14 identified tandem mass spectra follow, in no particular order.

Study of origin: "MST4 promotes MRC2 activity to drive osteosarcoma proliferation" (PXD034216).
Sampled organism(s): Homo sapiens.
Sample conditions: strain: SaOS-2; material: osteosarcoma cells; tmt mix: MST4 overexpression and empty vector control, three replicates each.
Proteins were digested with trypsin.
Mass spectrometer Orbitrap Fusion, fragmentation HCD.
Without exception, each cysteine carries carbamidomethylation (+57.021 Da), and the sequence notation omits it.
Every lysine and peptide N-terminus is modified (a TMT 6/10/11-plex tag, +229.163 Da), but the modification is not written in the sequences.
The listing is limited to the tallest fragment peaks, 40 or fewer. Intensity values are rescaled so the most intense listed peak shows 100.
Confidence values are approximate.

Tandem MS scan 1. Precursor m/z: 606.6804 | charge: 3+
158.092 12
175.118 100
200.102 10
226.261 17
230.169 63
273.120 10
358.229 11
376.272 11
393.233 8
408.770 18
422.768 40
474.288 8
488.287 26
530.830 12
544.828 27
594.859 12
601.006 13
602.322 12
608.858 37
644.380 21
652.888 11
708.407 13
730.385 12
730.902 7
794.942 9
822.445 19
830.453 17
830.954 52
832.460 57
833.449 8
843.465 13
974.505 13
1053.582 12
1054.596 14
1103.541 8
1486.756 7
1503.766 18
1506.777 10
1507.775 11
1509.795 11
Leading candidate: QKEMLQAQLDR (99%)
Modified residues: only the fixed ones | Monoisotopic mass: 1817.0235 Da | Taxon: Homo sapiens
Fragment matches: 175.118 is y1, 602.322 is y5, 730.385 is y6, 843.465 is y7, 974.505 is y8, 1103.541 is y9, 730.902 is y10++, 358.229 is b1, 422.768 is b3++, 488.287 is b4++, 544.828 is b5++, 608.858 is b6++, 644.380 is b7++, 708.407 is b8++, 158.092 is y1-NH3, 273.120 is y2-NH3, 601.006 is precursor-NH3+++, 200.102 is int. QA, 230.169 is whole tag

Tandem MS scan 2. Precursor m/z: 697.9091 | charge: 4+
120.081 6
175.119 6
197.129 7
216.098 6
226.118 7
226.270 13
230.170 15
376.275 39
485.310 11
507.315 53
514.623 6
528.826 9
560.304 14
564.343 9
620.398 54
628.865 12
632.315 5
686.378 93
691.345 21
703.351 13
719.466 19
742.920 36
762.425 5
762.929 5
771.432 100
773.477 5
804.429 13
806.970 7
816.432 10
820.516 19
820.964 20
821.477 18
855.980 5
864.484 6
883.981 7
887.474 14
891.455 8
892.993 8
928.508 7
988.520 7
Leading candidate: KGEPVSAEDLGVSGALTVLMK (99%)
Modified residues: only the fixed ones | Monoisotopic mass: 2787.6025 Da | Taxon: Homo sapiens
Fragment matches: 376.275 is y1, 507.315 is y2, 620.398 is y3, 719.466 is y4, 820.516 is y5, 485.310 is b5++, 528.826 is b6++, 564.343 is b7++, 628.865 is b8++, 686.378 is b9++, 742.920 is b10++, 771.432 is b11++, 820.964 is b12++, 864.484 is b13++, 892.993 is b14++, 928.508 is b15++, 762.425 is b11-H2O++, 883.981 is b14-H2O++, 197.129 is int. PV, 216.098 is int. SGA, 230.170 is whole tag, 762.929 is b11-H2O++ iso1

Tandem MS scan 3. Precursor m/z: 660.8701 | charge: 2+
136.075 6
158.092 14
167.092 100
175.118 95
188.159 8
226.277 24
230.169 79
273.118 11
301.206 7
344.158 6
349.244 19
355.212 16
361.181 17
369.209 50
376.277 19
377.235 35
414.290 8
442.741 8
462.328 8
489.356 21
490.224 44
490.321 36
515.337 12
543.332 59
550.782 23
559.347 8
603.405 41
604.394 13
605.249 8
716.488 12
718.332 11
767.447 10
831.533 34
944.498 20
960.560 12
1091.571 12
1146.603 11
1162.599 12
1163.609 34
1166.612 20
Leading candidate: FLIIDEADR (99%)
Modified residues: only the fixed ones | Monoisotopic mass: 1319.7288 Da | Taxon: Homo sapiens
Fragment matches: 175.118 is y1, 361.181 is y3, 490.224 is y4, 605.249 is y5, 718.332 is y6, 944.498 is y8, 377.235 is b1, 490.321 is b2, 603.405 is b3, 716.488 is b4, 960.560 is b6, 1146.603 is b8, 158.092 is y1-NH3, 273.118 is y2-NH3, 344.158 is y3-NH3, 349.244 is a1, 462.328 is a2, 230.169 is whole tag

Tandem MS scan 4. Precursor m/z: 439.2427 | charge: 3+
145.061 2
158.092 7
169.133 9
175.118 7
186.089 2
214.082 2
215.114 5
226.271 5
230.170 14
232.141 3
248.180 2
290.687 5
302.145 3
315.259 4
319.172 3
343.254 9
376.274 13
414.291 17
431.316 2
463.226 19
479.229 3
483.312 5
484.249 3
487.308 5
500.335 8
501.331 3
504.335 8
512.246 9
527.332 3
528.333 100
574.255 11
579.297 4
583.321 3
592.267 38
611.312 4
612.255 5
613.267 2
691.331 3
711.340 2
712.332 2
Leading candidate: IANPVEGSSGR (99%)
Modified residues: only the fixed ones | Monoisotopic mass: 1314.7095 Da | Taxon: Homo sapiens
Fragment matches: 175.118 is y1, 232.141 is y2, 319.172 is y3, 463.226 is y5, 592.267 is y6, 691.331 is y7, 343.254 is b1, 414.291 is b2, 528.333 is b3, 158.092 is y1-NH3, 215.114 is y2-NH3, 302.145 is y3-NH3, 574.255 is y6-H2O, 315.259 is a1, 500.335 is a3, 145.061 is int. GS, 186.089 is int. AN, 230.170 is whole tag

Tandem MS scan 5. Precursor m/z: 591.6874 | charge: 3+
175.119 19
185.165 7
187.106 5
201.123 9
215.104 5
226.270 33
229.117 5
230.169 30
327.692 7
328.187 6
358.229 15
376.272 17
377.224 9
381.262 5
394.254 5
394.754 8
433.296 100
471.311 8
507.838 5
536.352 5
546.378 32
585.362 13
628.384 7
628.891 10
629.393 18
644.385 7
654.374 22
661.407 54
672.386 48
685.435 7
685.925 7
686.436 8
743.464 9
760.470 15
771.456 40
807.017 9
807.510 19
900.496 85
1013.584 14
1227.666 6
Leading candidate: QLGGSVELVDIGK (99%)
Modified residues: only the fixed ones | Monoisotopic mass: 1772.0449 Da | Taxon: Homo sapiens
Fragment matches: 376.272 is y1, 433.296 is y2, 546.378 is y3, 661.407 is y4, 760.470 is y5, 358.229 is b1, 471.311 is b2, 585.362 is b4, 672.386 is b5, 771.456 is b6, 900.496 is b7, 1013.584 is b8, 1227.666 is b10, 644.385 is y4-NH3, 654.374 is b5-H2O, 743.464 is a6, 187.106 is int. SV, 201.123 is int. VE-CO, 215.104 is int. VD, 229.117 is int. VE, 328.187 is int. LVD, 230.169 is whole tag

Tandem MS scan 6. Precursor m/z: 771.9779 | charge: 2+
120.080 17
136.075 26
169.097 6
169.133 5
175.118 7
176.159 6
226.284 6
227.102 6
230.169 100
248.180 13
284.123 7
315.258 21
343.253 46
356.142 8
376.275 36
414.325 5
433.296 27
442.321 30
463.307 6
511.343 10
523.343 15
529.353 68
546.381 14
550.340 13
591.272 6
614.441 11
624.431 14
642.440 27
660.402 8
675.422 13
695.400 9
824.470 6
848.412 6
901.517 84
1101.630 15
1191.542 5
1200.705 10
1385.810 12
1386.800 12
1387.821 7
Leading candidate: LVSIPEEIGK (99%)
Modified residues: only the fixed ones | Monoisotopic mass: 1541.9434 Da | Taxon: Homo sapiens
Fragment matches: 376.275 is y1, 433.296 is y2, 546.381 is y3, 675.422 is y4, 901.517 is y6, 1101.630 is y8, 1200.705 is y9, 343.253 is b1, 442.321 is b2, 529.353 is b3, 642.440 is b4, 511.343 is b3-H2O, 624.431 is b4-H2O, 315.258 is a1, 414.325 is a2, 614.441 is a4, 227.102 is int. PE, 356.142 is int. PEE, 230.169 is whole tag

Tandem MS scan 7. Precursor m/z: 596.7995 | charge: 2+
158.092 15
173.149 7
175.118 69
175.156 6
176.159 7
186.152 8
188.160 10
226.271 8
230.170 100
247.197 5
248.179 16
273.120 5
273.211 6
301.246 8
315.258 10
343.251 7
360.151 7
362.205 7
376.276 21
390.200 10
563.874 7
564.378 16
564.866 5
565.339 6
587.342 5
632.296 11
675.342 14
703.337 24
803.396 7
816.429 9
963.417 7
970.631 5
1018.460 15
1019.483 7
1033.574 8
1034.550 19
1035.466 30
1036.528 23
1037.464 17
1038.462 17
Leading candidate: CQGGAISDR (99%)
Modified residues: only the fixed ones | Monoisotopic mass: 1191.5869 Da | Taxon: Homo sapiens
Fragment matches: 175.118 is y1, 675.342 is y7, 803.396 is y8, 390.200 is b1, 632.296 is b4, 703.337 is b5, 816.429 is b6, 158.092 is y1-NH3, 273.120 is y2-NH3, 360.151 is y3-NH3, 362.205 is a1, 230.170 is whole tag

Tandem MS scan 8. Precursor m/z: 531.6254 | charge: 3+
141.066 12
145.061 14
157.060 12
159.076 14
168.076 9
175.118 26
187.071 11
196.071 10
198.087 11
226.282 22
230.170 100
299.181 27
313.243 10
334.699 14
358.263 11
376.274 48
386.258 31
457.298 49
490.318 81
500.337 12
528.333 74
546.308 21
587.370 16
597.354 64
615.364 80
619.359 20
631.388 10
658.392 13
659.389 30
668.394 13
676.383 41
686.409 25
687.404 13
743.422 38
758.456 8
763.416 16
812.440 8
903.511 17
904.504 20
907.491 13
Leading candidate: GVAASAGSSGENK (99%)
Modified residues: only the fixed ones | Monoisotopic mass: 1591.8571 Da | Taxon: Homo sapiens
Fragment matches: 376.274 is y1, 490.318 is y2, 619.359 is y3, 676.383 is y4, 763.416 is y5, 386.258 is b2, 457.298 is b3, 528.333 is b4, 615.364 is b5, 686.409 is b6, 743.422 is b7, 597.354 is b5-H2O, 668.394 is b6-H2O, 812.440 is b8-H2O, 358.263 is a2, 500.337 is a4, 587.370 is a5, 141.066 is int. AS-H2O, 145.061 is int. GS, 159.076 is int. AS, 187.071 is int. GE, 230.170 is whole tag

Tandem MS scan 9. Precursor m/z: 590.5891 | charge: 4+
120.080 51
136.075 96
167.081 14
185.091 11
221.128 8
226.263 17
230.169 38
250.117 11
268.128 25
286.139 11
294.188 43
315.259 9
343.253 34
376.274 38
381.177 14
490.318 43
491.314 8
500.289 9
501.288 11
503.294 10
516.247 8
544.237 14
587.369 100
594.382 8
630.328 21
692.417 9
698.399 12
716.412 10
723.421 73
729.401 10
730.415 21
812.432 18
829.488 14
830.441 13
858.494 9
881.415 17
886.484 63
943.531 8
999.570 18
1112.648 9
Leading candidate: LPPGEYILVPSTFEPNK (99%)
Modified residues: only the fixed ones | Monoisotopic mass: 2358.3241 Da | Taxon: Homo sapiens
Fragment matches: 376.274 is y1, 490.318 is y2, 587.369 is y3, 294.188 is y3++, 716.412 is y4, 343.253 is b1, 594.382 is b4, 723.421 is b5, 886.484 is b6, 999.570 is b7, 1112.648 is b8, 698.399 is y4-H2O, 315.259 is a1, 858.494 is a6, 167.081 is int. PS-H2O, 185.091 is int. PS, 268.128 is int. PST-H2O, 286.139 is int. PST, 381.177 is int. PPGE, 544.237 is int. PPGEY, 120.080 is Imm-F, 136.075 is Imm-Y, 230.169 is whole tag

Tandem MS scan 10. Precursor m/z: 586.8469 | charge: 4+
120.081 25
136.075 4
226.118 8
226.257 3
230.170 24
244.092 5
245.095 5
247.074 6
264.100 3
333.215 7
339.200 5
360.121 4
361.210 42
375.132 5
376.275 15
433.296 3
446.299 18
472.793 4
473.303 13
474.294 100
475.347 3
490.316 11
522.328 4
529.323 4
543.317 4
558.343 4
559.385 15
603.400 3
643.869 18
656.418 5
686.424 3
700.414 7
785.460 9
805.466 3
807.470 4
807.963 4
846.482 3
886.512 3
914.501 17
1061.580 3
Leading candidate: LEDKVENLVDQLNK (99%)
Modified residues: only the fixed ones | Monoisotopic mass: 2343.3618 Da | Taxon: Homo sapiens
Fragment matches: 376.275 is y1, 490.316 is y2, 603.400 is y3, 846.482 is y5, 472.793 is b4++, 522.328 is b5++, 643.869 is b7++, 700.414 is b8++, 807.470 is b10++, 230.170 is whole tag

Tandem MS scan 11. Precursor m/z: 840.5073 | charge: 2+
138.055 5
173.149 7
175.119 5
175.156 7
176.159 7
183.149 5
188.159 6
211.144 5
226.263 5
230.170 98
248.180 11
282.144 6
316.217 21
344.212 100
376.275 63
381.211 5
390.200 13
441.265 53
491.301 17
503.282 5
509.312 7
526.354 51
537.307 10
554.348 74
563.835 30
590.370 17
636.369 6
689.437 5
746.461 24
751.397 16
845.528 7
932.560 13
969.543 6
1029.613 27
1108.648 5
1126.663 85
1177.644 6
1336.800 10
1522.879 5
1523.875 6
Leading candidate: NPLPPSVGVVDK (99%)
Modified residues: only the fixed ones | Monoisotopic mass: 1679.0024 Da | Taxon: Homo sapiens
Fragment matches: 376.275 is y1, 491.301 is y2, 590.370 is y3, 689.437 is y4, 746.461 is y5, 845.528 is y6, 932.560 is y7, 1029.613 is y8, 1126.663 is y9, 563.835 is y9++, 1336.800 is y11, 344.212 is b1, 441.265 is b2, 554.348 is b3, 1108.648 is y9-H2O, 316.217 is a1, 526.354 is a3, 183.149 is int. PL-CO, 211.144 is int. PL, 282.144 is int. PPS, 381.211 is int. PPSV, 230.170 is whole tag

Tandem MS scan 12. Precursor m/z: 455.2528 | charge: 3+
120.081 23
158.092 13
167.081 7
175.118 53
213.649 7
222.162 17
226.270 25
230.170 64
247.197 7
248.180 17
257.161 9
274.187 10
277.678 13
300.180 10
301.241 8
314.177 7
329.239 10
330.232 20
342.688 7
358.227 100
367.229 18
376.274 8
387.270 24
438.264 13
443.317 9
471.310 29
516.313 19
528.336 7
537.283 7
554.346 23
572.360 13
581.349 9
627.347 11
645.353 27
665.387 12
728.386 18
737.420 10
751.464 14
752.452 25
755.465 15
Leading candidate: QITM(ox)EELVR (99%)
Modified residues: oxidation on M4 | Monoisotopic mass: 1362.7380 Da | Taxon: Homo sapiens
Fragment matches: 175.118 is y1, 274.187 is y2, 387.270 is y3, 516.313 is y4, 645.353 is y5, 358.227 is b1, 471.310 is b2, 572.360 is b3, 158.092 is y1-NH3, 257.161 is y2-NH3, 627.347 is y5-H2O, 314.177 is y5-H2O++, 728.386 is y6-CH4SO, 554.346 is b3-H2O, 330.232 is a1, 443.317 is a2, 230.170 is whole tag

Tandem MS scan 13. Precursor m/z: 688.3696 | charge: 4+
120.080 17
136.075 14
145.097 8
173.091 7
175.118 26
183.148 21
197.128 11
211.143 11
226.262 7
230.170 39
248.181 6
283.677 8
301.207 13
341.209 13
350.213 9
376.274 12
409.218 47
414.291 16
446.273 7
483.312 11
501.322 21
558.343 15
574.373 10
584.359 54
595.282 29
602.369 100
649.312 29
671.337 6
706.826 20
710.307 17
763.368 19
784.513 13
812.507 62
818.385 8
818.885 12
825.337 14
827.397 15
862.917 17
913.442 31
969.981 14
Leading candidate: AISTPIITAQLDKDDDADYAR (99%)
Modified residues: only the fixed ones | Monoisotopic mass: 2749.4540 Da | Taxon: Homo sapiens
Fragment matches: 175.118 is y1, 409.218 is y3, 595.282 is y5, 710.307 is y6, 825.337 is y7, 649.312 is y9++, 706.826 is y10++, 763.368 is y11++, 827.397 is y12++, 862.917 is y13++, 913.442 is y14++, 969.981 is y15++, 301.207 is b1, 414.291 is b2, 501.322 is b3, 602.369 is b4, 812.507 is b6, 818.385 is y12-H2O++, 818.885 is y12-NH3++, 483.312 is b3-H2O, 584.359 is b4-H2O, 574.373 is a4, 784.513 is a6, 145.097 is int. TA-CO, 173.091 is int. TA, 183.148 is int. PI-CO, 211.143 is int. PI, 136.075 is Imm-Y, 230.170 is whole tag

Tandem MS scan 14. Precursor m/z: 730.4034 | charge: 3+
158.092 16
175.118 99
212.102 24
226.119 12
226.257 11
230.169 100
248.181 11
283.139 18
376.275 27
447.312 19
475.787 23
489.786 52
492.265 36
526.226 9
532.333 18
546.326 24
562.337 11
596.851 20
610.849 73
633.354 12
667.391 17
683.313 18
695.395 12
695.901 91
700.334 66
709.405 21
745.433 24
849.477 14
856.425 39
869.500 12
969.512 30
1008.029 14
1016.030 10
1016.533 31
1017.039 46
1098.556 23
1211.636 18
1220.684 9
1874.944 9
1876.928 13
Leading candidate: FDKEIEIGVPNAQDR (99%)
Modified residues: only the fixed ones | Monoisotopic mass: 2188.1894 Da | Taxon: Homo sapiens
Fragment matches: 175.118 is y1, 700.334 is y6, 856.425 is y8, 969.512 is y9, 1098.556 is y10, 1211.636 is y11, 849.477 is y13++, 492.265 is b2, 489.786 is b4++, 546.326 is b5++, 1220.684 is b6, 610.849 is b6++, 667.391 is b7++, 695.901 is b8++, 745.433 is b9++, 158.092 is y1-NH3, 683.313 is y6-NH3, 212.102 is int. PN, 283.139 is int. PNA, 526.226 is int. PNAQD, 230.169 is whole tag